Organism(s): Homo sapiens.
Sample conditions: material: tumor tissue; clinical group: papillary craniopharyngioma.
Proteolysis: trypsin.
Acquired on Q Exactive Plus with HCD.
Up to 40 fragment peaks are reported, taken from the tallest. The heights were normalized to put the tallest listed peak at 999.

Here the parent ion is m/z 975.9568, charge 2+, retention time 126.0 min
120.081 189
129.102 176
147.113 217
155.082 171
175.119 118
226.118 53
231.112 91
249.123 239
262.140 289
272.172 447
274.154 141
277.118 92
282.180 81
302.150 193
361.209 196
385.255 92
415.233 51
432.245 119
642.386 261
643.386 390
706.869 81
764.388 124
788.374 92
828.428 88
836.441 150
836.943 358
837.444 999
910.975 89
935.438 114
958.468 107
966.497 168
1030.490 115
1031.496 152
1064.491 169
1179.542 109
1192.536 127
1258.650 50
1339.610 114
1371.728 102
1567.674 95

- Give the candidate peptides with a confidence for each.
  - AALQNNFQEFC(+57.02)QDLPR 0.99

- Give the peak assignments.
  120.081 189 immonium F
129.102 176 unassigned
147.113 217 unassigned
155.082 171 unassigned
175.119 118 y1
226.118 53 unassigned
231.112 91 unassigned
249.123 239 unassigned
262.140 289 unassigned
272.172 447 y2
274.154 141 unassigned
277.118 92 unassigned
282.180 81 unassigned
302.150 193 unassigned
361.209 196 unassigned
385.255 92 y3
415.233 51 unassigned
432.245 119 unassigned
642.386 261 unassigned
643.386 390 unassigned
706.869 81 unassigned
764.388 124 unassigned
788.374 92 y6
828.428 88 unassigned
836.441 150 unassigned
836.943 358 unassigned
837.444 999 unassigned
910.975 89 unassigned
935.438 114 y7
958.468 107 unassigned
966.497 168 unassigned
1030.490 115 unassigned
1031.496 152 unassigned
1064.491 169 y8
1179.542 109 unassigned
1192.536 127 y9
1258.650 50 unassigned
1339.610 114 y10
1371.728 102 unassigned
1567.674 95 unassigned

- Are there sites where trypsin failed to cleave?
  None present.

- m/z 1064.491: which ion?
  m/z 1064.491 = y8; the last 8 residues (EFCQDLPR), charge 1+.